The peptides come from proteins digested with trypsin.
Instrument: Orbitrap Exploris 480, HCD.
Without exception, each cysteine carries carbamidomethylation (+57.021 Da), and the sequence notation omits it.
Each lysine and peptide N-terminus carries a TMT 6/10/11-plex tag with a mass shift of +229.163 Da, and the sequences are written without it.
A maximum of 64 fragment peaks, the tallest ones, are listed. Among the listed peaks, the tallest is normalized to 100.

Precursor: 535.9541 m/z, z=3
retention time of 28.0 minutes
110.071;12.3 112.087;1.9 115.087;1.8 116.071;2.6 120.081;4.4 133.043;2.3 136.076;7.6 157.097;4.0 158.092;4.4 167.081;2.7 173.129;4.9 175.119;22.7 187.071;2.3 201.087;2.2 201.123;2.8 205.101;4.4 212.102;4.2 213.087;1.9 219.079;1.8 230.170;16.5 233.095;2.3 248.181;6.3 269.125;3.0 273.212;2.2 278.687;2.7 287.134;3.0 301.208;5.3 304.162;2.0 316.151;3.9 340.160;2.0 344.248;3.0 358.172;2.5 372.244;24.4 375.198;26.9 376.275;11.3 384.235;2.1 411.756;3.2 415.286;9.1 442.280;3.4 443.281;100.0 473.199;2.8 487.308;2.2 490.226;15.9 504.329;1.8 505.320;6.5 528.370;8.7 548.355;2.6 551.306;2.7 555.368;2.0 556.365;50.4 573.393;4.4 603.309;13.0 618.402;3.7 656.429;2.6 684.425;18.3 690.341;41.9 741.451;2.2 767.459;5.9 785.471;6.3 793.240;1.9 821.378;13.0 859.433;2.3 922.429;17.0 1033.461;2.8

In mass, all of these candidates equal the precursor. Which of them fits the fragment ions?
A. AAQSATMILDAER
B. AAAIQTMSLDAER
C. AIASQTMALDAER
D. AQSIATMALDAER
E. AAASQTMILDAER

Answer: B, AAAIQTMSLDAER. The counts of b and y ions that match are 7 for A, 14 for B, 6 for C, 6 for D and 8 for E.

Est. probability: 99%
Peak annotations: 112.087 -> Imm-R-NH3 | 158.092 -> y1-NH3 | 173.129 -> int. SL-CO | 175.119 -> y1 | 187.071 -> int. DA | 201.087 -> int. AE | 201.123 -> int. SL | 205.101 -> int. TM-CO | 219.079 -> int. MS | 230.170 -> tag ion | 233.095 -> int. TM | 273.212 -> a1 | 287.134 -> y2-NH3 | 301.208 -> b1 | 304.162 -> y2 | 316.151 -> int. SLD | 344.248 -> a2 | 358.172 -> y3-NH3 | 372.244 -> b2 | 375.198 -> y3 | 415.286 -> a3 | 443.281 -> b3 | 473.199 -> y4-NH3 | 490.226 -> y4 | 528.370 -> a4 | 556.365 -> b4 | 603.309 -> y5 | 656.429 -> a5 | 684.425 -> b5 | 690.341 -> y6 | 767.459 -> b6-H2O | 785.471 -> b6 | 821.378 -> y7 | 922.429 -> y8 | 1033.461 -> y9-NH3